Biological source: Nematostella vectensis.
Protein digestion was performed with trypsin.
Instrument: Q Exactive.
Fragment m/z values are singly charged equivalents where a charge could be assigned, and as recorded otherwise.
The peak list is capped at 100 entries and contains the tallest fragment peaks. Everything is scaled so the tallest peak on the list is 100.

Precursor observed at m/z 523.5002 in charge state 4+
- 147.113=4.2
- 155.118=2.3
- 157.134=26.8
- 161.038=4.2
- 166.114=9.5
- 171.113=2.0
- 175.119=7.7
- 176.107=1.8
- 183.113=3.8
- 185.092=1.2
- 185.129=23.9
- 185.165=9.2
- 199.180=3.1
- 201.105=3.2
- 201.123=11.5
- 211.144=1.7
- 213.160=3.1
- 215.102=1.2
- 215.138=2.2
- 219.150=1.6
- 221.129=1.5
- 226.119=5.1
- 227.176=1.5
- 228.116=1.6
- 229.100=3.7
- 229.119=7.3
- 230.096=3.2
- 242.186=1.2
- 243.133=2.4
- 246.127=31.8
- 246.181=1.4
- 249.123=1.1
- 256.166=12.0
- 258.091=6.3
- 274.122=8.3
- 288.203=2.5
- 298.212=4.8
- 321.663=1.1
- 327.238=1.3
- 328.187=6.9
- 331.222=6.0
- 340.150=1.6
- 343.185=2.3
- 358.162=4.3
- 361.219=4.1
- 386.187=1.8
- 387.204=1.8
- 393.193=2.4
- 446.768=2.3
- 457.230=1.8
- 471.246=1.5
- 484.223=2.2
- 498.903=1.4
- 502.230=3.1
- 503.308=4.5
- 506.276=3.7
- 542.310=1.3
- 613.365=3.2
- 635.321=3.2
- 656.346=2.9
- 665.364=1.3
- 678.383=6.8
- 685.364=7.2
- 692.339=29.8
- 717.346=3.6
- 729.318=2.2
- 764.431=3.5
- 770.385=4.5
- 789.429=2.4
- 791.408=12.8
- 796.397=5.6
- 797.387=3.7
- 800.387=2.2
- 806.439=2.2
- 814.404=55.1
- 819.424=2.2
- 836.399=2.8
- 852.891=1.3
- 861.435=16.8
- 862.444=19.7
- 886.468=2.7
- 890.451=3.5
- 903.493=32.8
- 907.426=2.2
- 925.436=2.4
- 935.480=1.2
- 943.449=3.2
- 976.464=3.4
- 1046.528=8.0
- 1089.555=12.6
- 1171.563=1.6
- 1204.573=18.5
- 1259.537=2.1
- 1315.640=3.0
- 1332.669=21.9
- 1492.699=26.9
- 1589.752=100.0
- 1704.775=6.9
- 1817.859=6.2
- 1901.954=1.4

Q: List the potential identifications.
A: C(+57.02)ILDPC(+57.02)KDIDC(+57.02)AAIDRR - 99%

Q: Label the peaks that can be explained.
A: y_2²⁺ 166.114 | y_1 175.119 | a_2 246.127 | int(AAI) 256.166 | b_2 274.122 | y_2 331.222 | int(PC(+57.02)K) 386.187 | b_3 387.204 | b_4-H2O 484.223 | b_4 502.230 | y_4-NH3 542.310 | int(PC(+57.02)KDID) 729.318 | y_14²⁺ 852.891 | y_7 861.435 | y_8 976.464 | y_9 1089.555 | y_10 1204.573 | y_11-NH3 1315.640 | y_11 1332.669 | y_12 1492.699 | y_13 1589.752 | y_14 1704.775 | y_15 1817.859

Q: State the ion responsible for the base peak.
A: m/z 1589.752 represents y_13, namely the last 13 residues (PCKDIDCAAIDRR), charge 1+.

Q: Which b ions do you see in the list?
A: b2, b3 and b4.

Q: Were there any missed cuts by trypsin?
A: It contains 2, located after K7 and R16.